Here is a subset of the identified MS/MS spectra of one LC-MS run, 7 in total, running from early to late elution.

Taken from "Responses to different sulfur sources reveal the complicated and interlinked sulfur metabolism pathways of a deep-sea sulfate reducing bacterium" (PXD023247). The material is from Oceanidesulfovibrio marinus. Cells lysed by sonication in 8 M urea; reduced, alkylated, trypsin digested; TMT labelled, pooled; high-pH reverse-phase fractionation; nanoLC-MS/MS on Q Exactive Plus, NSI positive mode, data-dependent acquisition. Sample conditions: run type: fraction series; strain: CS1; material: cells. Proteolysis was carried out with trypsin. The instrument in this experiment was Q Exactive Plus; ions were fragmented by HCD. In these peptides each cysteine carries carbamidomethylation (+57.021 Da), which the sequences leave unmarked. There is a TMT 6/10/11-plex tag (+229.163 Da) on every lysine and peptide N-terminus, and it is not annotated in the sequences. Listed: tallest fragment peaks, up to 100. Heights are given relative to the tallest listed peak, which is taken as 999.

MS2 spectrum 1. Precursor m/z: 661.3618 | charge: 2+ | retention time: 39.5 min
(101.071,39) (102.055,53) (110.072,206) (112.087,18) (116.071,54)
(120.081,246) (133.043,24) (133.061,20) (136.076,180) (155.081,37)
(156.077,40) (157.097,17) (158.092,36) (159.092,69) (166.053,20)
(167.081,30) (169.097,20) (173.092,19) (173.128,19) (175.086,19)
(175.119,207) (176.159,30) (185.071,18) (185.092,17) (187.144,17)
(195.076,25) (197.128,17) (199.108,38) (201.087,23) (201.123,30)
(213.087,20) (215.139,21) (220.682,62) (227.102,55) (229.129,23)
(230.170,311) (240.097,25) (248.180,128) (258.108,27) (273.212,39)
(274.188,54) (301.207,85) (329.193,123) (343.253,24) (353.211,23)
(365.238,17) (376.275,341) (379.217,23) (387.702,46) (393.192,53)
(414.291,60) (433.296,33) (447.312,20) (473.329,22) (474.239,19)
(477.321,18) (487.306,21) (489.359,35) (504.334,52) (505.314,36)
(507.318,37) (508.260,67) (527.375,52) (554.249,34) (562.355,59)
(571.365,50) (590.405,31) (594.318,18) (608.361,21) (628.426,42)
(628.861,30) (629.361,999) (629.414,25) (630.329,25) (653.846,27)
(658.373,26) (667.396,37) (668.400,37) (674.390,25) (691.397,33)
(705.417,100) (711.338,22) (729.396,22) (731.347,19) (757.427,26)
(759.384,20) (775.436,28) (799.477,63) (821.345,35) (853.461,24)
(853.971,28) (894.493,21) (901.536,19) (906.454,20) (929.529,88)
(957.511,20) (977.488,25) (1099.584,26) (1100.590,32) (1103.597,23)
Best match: ALLTWDM[Oxidation]AR
Confidence: probable
Other possibilities: nothing close
Assignments:
y1: 175.119
y3: 393.192
b1: 301.207
b2: 414.291
b3: 527.375
b4: 628.426
b6: 929.529
y1-NH3: 158.092
y2-NH3: 229.129
y3-CH4SO: 329.193
y6-CH4SO: 731.347
y8-CH4SO: 957.511
a1: 273.212
a6: 901.536
p-CH4SO²⁺: 629.361
immonium R-NH3: 112.087
immonium W: 159.092
whole tag: 230.170

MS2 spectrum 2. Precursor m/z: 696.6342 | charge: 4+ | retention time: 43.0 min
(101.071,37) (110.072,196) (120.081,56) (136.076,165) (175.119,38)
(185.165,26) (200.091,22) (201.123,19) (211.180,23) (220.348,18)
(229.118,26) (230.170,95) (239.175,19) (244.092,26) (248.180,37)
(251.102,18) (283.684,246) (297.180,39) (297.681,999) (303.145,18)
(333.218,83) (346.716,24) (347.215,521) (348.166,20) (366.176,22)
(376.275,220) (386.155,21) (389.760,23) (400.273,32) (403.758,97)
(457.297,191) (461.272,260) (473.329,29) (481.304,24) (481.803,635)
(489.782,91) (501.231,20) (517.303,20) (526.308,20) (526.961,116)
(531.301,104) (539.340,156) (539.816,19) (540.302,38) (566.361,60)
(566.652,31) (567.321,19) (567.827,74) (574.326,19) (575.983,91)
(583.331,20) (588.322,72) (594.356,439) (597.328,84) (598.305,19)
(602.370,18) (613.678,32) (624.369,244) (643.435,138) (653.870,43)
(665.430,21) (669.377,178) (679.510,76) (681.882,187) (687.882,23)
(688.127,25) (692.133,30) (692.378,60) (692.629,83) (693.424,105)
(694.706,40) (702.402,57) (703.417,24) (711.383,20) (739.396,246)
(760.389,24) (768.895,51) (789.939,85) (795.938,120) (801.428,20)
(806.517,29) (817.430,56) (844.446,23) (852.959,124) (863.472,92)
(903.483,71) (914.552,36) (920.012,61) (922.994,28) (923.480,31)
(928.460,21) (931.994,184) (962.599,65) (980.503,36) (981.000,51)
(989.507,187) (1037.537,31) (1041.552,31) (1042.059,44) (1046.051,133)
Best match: GIGHVLDGTNLDDLGDYRPGLK
Confidence: secure
Other possibilities: nothing close
Assignments:
y1: 376.275
y4: 643.435
y6: 962.599
y6²⁺: 481.803
y8²⁺: 567.827
y9²⁺: 624.369
y10²⁺: 681.882
y11²⁺: 739.396
y12²⁺: 795.938
y13²⁺: 852.959
y14²⁺: 903.483
y15²⁺: 931.994
y16²⁺: 989.507
y17²⁺: 1046.051
b2: 400.273
b3: 457.297
b4: 594.356
b4²⁺: 297.681
b5: 693.424
b5²⁺: 347.215
b6²⁺: 403.758
b7²⁺: 461.272
b8²⁺: 489.782
b9²⁺: 540.302
b10²⁺: 597.328
b11²⁺: 653.870
b12²⁺: 711.383
b13²⁺: 768.895
y13-NH3²⁺: 844.446
y15-H2O²⁺: 922.994
y15-NH3²⁺: 923.480
y16-H2O²⁺: 980.503
y16-NH3²⁺: 981.000
y17-NH3²⁺: 1037.537
b9-H2O²⁺: 531.301
b10-H2O²⁺: 588.322
b13-NH3²⁺: 760.389
a4: 566.361
a5: 665.430
p-H2O⁴⁺: 692.133
p-NH3⁴⁺: 692.378
LD-CO internal: 201.123
LD internal: 229.118
immonium H: 110.072
immonium Y: 136.076
whole tag: 230.170
p-NH3⁴⁺ 13C: 692.629

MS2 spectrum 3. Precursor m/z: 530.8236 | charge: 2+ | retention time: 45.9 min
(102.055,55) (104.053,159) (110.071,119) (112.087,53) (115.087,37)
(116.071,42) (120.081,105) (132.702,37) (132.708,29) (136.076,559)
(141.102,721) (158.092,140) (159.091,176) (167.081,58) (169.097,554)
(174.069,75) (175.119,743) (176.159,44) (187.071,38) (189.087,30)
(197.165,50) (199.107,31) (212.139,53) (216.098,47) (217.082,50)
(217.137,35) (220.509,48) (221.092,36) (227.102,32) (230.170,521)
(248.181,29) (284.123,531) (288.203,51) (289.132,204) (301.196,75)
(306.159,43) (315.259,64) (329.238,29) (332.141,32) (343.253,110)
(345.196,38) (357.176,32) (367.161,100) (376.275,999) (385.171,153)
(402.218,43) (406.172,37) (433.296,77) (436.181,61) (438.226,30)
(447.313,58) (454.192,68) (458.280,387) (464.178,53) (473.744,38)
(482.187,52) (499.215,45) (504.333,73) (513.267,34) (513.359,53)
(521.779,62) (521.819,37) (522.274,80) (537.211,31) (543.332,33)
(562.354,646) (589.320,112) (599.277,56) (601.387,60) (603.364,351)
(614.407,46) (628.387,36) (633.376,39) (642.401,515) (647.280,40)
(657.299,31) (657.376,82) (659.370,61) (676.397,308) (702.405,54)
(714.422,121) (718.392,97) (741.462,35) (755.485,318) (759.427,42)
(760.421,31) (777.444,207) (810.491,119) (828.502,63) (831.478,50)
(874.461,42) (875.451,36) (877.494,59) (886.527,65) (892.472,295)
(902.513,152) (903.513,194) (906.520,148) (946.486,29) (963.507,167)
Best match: LDALLMR
Confidence: probable
Other possibilities: nothing close
Assignments:
y1: 175.119
y2: 306.159
y5: 603.364
y6: 718.392
b1: 343.253
b2: 458.280
b4: 642.401
b5: 755.485
b6: 886.527
y1-NH3: 158.092
y2-NH3: 289.132
y3-NH3: 402.218
a1: 315.259
a4: 614.407
p-H2O²⁺: 521.819
immonium M: 104.053
immonium R-NH3: 112.087
whole tag: 230.170

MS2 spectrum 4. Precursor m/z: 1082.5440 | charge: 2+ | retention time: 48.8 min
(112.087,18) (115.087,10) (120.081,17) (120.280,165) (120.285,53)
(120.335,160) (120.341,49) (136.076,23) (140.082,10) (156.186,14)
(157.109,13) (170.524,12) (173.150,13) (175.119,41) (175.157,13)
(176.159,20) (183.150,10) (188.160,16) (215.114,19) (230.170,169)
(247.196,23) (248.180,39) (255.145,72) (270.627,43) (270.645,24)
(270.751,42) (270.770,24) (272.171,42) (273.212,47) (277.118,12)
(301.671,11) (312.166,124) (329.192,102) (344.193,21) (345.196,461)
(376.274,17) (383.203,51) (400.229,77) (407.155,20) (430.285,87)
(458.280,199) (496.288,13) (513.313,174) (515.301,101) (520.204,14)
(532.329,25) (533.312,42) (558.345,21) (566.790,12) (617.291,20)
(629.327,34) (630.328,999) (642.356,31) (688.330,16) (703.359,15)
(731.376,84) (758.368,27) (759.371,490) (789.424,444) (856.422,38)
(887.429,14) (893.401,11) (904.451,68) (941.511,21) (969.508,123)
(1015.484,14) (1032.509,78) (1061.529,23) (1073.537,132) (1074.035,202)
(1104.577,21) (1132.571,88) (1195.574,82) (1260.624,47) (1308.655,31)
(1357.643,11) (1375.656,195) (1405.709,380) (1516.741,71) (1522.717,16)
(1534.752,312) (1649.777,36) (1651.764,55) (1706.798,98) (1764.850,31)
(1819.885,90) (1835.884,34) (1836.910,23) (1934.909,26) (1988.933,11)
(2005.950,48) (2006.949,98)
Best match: DLGDEPLYQDFELAGPR
Confidence: secure
Other possibilities: nothing close
Assignments:
y1: 175.119
y2: 272.171
y3: 329.192
y4: 400.229
y5: 513.313
y6: 642.356
y7: 789.424
y8: 904.451
y9: 1032.509
y10: 1195.574
y11: 1308.655
y12: 1405.709
y12²⁺: 703.359
y13: 1534.752
y14: 1649.777
y15: 1706.798
y16: 1819.885
b1: 345.196
b2: 458.280
b3: 515.301
b4: 630.328
b5: 759.371
b6: 856.422
b7: 969.508
b8: 1132.571
b9: 1260.624
b10: 1375.656
b11: 1522.717
b12: 1651.764
b13: 1764.850
b14: 1835.884
y1-H2O: 157.109
y2-NH3: 255.145
y3-NH3: 312.166
y4-NH3: 383.203
y5-NH3: 496.288
y8-NH3: 887.429
y9-NH3: 1015.484
y13-H2O: 1516.741
b10-H2O: 1357.643
a2: 430.285
a5: 731.376
a7: 941.511
a8: 1104.577
p-H2O²⁺: 1073.537
p-NH3²⁺: 1074.035
FE internal: 277.118
YQD internal: 407.155
QDFE internal: 520.204
PLYQD internal: 617.291
immonium R-NH3: 112.087
immonium F: 120.081
immonium Y: 136.076
whole tag: 230.170

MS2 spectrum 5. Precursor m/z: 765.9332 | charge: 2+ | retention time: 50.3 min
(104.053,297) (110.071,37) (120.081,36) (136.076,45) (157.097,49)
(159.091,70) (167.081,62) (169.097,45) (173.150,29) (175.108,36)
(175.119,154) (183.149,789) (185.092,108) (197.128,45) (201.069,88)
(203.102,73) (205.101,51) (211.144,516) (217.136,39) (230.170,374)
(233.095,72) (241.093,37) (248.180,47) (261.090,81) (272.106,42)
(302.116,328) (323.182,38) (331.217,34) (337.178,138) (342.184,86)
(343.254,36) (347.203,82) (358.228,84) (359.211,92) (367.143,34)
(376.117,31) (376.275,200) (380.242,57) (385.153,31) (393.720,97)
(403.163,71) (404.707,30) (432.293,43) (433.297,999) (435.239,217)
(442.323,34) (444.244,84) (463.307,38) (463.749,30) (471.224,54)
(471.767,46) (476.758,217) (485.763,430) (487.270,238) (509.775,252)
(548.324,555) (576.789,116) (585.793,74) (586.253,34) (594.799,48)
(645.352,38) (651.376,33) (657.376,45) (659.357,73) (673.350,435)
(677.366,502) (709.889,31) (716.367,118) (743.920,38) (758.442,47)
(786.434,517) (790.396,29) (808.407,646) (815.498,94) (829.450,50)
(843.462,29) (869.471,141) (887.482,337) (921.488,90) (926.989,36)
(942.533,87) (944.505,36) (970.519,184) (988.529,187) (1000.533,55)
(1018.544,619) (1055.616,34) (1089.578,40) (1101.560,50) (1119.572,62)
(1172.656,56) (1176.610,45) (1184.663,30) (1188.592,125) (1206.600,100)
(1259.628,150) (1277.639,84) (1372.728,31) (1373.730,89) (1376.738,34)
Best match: ELEDLLIETAR
Confidence: probable
Other possibilities: nothing close
Assignments:
y1: 175.119
y3: 347.203
y7: 815.498
y10: 1172.656
b1: 359.211
b4: 716.367
b5: 829.450
b6: 942.533
b7: 1055.616
b8: 1184.663
a1: 331.217
whole tag: 230.170
Probable co-eluting peptide: QEWLTTMSAPIMEDGK, charge 3, m/z 765.73; its peaks: y1 376.275, y2 433.297, b2 487.270, y3 548.324, b3 673.350, y4 677.366, b4 786.434, y5 808.407, b5 887.482, y6 921.488, b6 988.529, y7 1018.544, y8 1089.578, b7 1119.572, y9 1176.610, b8 1206.600, b9 1277.639

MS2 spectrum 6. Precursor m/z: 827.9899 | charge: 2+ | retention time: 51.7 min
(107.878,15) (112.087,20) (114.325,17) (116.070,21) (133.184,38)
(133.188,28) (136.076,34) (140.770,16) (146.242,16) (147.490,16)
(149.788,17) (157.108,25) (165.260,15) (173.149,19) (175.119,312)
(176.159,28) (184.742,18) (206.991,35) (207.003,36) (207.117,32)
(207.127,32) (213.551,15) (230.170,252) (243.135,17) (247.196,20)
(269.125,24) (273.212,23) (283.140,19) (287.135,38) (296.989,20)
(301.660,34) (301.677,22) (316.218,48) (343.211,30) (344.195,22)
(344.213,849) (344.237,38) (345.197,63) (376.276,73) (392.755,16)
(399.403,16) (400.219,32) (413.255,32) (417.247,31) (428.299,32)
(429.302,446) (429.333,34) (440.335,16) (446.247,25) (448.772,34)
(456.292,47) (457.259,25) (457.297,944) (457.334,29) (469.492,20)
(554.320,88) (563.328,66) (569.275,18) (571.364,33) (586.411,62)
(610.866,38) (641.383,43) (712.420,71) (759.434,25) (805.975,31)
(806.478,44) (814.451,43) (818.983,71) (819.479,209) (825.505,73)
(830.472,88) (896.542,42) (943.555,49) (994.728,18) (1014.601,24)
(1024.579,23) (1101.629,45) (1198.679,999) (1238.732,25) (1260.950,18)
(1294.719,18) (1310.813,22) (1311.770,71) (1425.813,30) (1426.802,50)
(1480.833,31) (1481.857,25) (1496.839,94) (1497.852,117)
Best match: NIPSAIAQTLLER
Confidence: secure
Other possibilities: nothing close
Assignments:
y1: 175.119
y3: 417.247
y6: 759.434
y7: 830.472
y8: 943.555
y9: 1014.601
y10: 1101.629
y11: 1198.679
y12: 1311.770
b1: 344.213
b2: 457.297
b4: 641.383
b5: 712.420
b6: 825.505
b7: 896.542
b10: 1238.732
y1-H2O: 157.108
y2-NH3: 287.135
y3-NH3: 400.219
a1: 316.218
a2: 429.302
p-H2O²⁺: 818.983
p-NH3²⁺: 819.479
LE internal: 243.135
immonium R-NH3: 112.087
whole tag: 230.170

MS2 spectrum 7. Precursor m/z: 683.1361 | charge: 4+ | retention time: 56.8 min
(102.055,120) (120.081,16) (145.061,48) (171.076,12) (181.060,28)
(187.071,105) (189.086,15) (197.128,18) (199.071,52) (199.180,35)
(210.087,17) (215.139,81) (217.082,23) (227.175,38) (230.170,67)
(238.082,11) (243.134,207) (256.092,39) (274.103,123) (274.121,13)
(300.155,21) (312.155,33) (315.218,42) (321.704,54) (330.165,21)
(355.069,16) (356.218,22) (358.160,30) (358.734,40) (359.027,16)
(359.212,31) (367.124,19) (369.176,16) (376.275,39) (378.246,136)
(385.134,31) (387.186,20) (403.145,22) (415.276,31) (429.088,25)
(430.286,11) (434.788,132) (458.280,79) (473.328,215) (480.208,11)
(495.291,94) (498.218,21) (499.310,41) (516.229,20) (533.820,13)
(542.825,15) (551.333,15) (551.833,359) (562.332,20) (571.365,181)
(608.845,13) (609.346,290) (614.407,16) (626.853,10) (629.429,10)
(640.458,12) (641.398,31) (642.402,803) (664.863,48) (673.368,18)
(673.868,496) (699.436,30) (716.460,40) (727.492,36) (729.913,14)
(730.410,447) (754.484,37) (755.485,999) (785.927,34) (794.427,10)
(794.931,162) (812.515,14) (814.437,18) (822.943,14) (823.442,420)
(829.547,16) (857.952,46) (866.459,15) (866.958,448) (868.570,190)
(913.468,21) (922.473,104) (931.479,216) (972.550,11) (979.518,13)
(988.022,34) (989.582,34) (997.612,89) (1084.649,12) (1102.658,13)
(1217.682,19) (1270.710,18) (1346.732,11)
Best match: EVLALLESGELEDLCISRPK
Confidence: secure
Other possibilities: nothing close
Assignments:
y1: 376.275
y2: 473.328
y3: 629.429
y3²⁺: 315.218
y4: 716.460
y4²⁺: 358.734
y5: 829.547
y5²⁺: 415.276
y6: 989.582
y6²⁺: 495.291
y7: 1102.658
y7²⁺: 551.833
y8: 1217.682
y8²⁺: 609.346
y9: 1346.732
y9²⁺: 673.868
y10²⁺: 730.410
y11²⁺: 794.931
y12²⁺: 823.442
y13²⁺: 866.958
y14²⁺: 931.479
y15²⁺: 988.022
b1: 359.212
b2: 458.280
b3: 571.365
b4: 642.402
b5: 755.485
b6: 868.570
b7: 997.612
b8: 1084.649
b10: 1270.710
y4-NH3: 699.436
y5-NH3: 812.515
y6-NH3: 972.550
y7-H2O²⁺: 542.825
y9-H2O²⁺: 664.863
y11-H2O²⁺: 785.927
y12-H2O²⁺: 814.437
y13-H2O²⁺: 857.952
y14-H2O²⁺: 922.473
a2: 430.286
a4: 614.407
a5: 727.492
SG internal: 145.061
GE internal: 187.071
ES-CO internal: 189.086
ES-H2O internal: 199.071
LL-CO internal: 199.180
LE-CO internal: 215.139
ES internal: 217.082
LL internal: 227.175
LE internal: 243.134
ESG-H2O internal: 256.092
ESG internal: 274.103
LC internal: 274.121
GEL internal: 300.155
LES-H2O internal: 312.155
LES internal: 330.165
LLE internal: 356.218
LED internal: 358.160
LESG internal: 387.186
ESGE internal: 403.145
immonium E: 102.055
whole tag: 230.170